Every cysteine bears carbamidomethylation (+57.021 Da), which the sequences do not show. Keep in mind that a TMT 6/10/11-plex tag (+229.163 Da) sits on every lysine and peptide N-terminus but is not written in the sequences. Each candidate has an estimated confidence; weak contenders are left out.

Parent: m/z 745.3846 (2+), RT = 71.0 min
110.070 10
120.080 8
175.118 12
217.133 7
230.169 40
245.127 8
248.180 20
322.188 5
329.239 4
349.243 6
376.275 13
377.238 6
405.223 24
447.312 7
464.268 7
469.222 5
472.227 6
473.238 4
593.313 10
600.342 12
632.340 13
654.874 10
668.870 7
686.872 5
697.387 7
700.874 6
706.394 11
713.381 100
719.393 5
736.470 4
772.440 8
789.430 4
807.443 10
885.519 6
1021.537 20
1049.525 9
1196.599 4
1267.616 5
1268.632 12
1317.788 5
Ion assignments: y1 at 175.118, y2 at 322.188, y3 at 469.222, b1 at 377.238, b2 at 464.268, b3 at 593.313, b4 at 706.394, b5 at 807.443, b7 at 1021.537, y3-64 at 405.223, y9-64 at 1049.525, b5-18 at 789.430, a1 at 349.243, precursor-64^2+ at 713.381, F immonium at 120.080, tag ion at 230.169
Leading candidate: FSELTVDM(+15.99)FR - 0.99
Molecular formula: C64[13C]4H105N14[15N]O20S
Mass error: +4.1 ppm
Explained intensity: 60%
Cleavages seen: 8 of 9
Measured neutral mass: 1488.755 Da
Residues whose order the peaks leave open: V6-D7

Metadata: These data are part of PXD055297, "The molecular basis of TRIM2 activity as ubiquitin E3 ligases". Species in the dataset: Homo sapiens and Mus musculus. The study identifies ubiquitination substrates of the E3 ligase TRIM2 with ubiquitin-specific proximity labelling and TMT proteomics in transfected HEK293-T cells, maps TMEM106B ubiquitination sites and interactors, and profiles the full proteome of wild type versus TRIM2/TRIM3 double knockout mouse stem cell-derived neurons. Lysis, reduction/alkylation, SP3 trypsin digestion, TMT isobaric labelling, pooling, offline high pH reversed-phase fractionation; nanoLC C18 with DDA on Orbitrap Fusion Lumos, positive mode. Sample details: method: TMT isobaric labelling, high pH reversed-phase fractionation, nanoLC-MS/MS DDA; fraction: fraction 3. Proteolysis was carried out with trypsin. The fragments were produced by HCD.